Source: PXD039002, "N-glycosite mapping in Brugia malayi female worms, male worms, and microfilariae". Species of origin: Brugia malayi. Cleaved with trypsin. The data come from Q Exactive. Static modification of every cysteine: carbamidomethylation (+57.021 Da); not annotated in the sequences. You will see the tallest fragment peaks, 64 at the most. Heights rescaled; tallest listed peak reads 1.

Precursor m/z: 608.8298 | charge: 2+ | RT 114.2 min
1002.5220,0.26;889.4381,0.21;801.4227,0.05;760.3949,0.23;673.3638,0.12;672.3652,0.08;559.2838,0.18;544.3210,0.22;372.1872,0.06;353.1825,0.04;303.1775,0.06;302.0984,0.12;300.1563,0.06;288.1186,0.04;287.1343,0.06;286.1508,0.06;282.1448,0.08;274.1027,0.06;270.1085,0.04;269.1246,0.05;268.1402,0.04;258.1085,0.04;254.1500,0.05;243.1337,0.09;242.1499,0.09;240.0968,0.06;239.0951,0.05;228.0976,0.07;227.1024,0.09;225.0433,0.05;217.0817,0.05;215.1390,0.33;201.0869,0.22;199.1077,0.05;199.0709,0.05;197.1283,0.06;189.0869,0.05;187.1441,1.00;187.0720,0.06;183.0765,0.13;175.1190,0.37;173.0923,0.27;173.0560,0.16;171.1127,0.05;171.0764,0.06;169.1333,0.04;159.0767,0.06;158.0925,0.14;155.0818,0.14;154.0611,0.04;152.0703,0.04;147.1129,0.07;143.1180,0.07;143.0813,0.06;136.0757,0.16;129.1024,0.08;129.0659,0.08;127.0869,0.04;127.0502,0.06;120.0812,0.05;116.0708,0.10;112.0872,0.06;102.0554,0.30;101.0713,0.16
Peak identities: 101.0713 = imm Q, 102.0554 = imm E, 112.0872 = imm R-17, 129.0659 = GA internal, 158.0925 = y1-17, 159.0767 = EG-28 internal, 175.1190 = y1, 187.0720 = EG internal, 187.1441 = a2, 189.0869 = ES-28 internal, 197.1283 = b2-18, 199.0709 = ES-18 internal, 215.1390 = b2, 217.0817 = ES internal, 240.0968 = EGA-18 internal, 242.1499 = IQ internal, 243.1337 = IE internal, 258.1085 = EGA internal, 274.1027 = SEG internal, 286.1508 = y2-17, 303.1775 = y2, 372.1872 = y7-17^2+, 544.3210 = y5, 673.3638 = y6, 760.3949 = y7, 889.4381 = y8, 1002.5220 = y9
Shortlist:
* TIIESEGAIQR - confident, 99%
Molecular formula: C51H89N15O19 | Calculated monoisotopic mass: 1215.6459 Da | Mass error: -0.7 ppm | Share of listed intensity explained: 59% | Bonds covered: 7 of 10 | Observed mass: 1215.645 Da